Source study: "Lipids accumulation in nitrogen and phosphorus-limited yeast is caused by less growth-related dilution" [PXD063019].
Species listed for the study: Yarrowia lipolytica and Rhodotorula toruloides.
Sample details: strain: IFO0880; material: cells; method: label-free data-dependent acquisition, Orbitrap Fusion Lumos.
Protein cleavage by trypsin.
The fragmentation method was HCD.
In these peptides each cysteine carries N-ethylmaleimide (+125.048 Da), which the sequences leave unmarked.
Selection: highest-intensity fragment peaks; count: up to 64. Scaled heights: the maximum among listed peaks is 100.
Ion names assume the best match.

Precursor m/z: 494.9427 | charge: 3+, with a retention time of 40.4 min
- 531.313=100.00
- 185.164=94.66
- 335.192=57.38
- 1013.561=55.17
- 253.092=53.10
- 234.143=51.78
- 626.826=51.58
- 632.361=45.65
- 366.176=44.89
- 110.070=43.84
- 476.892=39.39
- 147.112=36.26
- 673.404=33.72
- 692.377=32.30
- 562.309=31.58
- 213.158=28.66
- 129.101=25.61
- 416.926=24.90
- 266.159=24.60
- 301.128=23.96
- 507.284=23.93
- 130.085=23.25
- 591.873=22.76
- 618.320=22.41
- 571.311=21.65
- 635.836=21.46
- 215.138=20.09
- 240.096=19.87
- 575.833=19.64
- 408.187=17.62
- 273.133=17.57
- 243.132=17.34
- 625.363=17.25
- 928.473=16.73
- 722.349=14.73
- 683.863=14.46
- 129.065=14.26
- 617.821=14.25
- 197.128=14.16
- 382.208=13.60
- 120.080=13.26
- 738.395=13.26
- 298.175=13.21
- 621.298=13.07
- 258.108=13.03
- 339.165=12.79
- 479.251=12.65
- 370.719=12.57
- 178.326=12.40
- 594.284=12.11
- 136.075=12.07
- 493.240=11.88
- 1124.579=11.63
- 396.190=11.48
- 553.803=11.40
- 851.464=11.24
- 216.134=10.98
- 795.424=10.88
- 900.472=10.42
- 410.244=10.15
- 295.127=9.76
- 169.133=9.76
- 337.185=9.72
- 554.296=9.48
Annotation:
| m/z | ion |
|---|---|
| 147.11 | y1+ +K |
| 234.14 | y2+ +S |
| 335.19 | y3+ +T |
| 531.31 | y5+ +PV |
| 266.16 | y5++ |
| 632.36 | y6+ +T |
| 900.47 | y9+ +T(-18.01)GQ |
| 1013.56 | y10+ +L |
| 507.28 | y10++ |
| 571.31 | y11++ +Q |
| 635.84 | y12++ +E |
| 692.38 | y13++ +L |
| 213.16 | b2+ +VL |
| 851.46 | b8+ |
| 129.10 | y1-H2O+ |
| 130.09 | y1-NH3+ |
| 216.13 | y2-H2O+ |
| 1124.58 | y11-NH3+ |
| 562.31 | y11-H2O++ |
| 626.83 | y12-H2O++ |
| 683.86 | y13-NH3++ |
| 185.16 | a2+ |
| 169.13 | internal LT(-18.01)-CO |
| 197.13 | internal LT(-18.01) |
| 215.14 | internal LE-CO |
| 240.10 | internal EQ-H2O |
| 243.13 | internal LE |
| 258.11 | internal EQ |
| 298.18 | internal TPV |
| 382.21 | internal QLT(-18.01)G |
Assignment: VLEQLT(-18.01)GQTPVTSK (80%); alternatively anything else (20%)
Precursor neutral mass: 1481.806 Da